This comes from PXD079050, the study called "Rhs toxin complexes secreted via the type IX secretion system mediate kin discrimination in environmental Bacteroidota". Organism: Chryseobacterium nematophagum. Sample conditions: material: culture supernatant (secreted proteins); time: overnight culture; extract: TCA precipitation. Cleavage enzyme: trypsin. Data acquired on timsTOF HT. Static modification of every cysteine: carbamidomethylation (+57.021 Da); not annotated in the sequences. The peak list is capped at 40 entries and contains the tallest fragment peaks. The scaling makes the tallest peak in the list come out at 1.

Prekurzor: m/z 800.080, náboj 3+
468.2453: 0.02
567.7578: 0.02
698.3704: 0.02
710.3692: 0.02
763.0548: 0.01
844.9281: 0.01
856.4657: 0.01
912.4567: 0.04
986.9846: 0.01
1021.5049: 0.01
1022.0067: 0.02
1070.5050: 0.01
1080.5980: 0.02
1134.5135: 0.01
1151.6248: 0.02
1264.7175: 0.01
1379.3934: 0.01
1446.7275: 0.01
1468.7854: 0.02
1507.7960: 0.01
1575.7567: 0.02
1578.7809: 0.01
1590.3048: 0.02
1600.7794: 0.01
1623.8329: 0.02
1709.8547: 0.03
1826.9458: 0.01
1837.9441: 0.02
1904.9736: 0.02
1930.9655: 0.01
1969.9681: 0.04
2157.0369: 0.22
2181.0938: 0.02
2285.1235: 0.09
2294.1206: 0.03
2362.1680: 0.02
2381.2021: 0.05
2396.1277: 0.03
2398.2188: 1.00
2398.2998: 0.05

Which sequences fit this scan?
LKDAFNSDNEIAKEIIESYAK (confidence 99%)

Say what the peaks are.
468.25 -> y4; 567.76 -> b10(2+); 710.37 -> y6; 844.93 -> b15(2+); 912.46 -> y16(2+); 1021.50 -> y18(2+); 1022.01 -> y18(2+) M+1; 1070.51 -> y19-17(2+); 1080.60 -> y9; 1134.51 -> b10; 1151.62 -> y10; 1264.72 -> y11; 1446.73 -> b13; 1507.80 -> y13; 1575.76 -> b14; 1709.85 -> y15; 1930.97 -> b17; 2157.04 -> y19; 2181.09 -> b19; 2285.12 -> y20; 2398.22 -> p

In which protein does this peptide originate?
Bifunctional aconitate hydratase 2/2-methylisocitrate dehydratase (D1632_00965, A0A3M7LES2), residues 138 to 158.